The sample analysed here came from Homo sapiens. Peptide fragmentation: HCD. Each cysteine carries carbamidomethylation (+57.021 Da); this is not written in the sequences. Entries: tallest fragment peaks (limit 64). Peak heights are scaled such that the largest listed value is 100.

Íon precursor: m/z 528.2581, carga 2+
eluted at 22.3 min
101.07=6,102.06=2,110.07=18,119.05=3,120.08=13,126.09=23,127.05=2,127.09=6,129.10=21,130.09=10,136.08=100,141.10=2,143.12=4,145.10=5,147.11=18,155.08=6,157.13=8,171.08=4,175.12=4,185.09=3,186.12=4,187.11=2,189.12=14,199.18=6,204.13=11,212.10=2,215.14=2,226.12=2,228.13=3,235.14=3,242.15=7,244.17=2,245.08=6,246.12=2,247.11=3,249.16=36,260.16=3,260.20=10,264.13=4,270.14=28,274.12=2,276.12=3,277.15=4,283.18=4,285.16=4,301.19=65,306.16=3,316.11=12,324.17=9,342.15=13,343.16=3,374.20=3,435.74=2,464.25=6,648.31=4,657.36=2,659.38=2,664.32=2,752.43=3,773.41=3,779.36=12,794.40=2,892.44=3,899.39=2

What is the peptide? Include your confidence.
YLDEAYPGK, very strong, 99%

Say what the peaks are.
147.11: y1 +K; 204.13: y2 +G; 301.19: y3 +P; 464.25: y4 +Y; 664.32: y6 +EA; 779.36: y7 +D; 892.44: y8 +L; 277.15: b2 +YL; 129.10: y1-H2O; 130.09: y1-NH3; 186.12: y2-H2O; 187.11: y2-NH3; 283.18: y3-H2O; 249.16: a2; 127.09: PG-CO internal; 155.08: PG internal; 245.08: DE internal; 316.11: DEA internal; 102.06: imm E; 136.08: imm Y

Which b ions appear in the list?
b2.

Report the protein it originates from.
Glutathione S-transferase omega-1 (GSTO1, P78417), residues 92 to 100.

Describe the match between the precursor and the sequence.
That is an error of +4.3 ppm, since the calculated m/z is 528.2558.

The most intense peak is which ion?
For m/z 136.08, the assignment is imm Y: the immonium ion of tyrosine.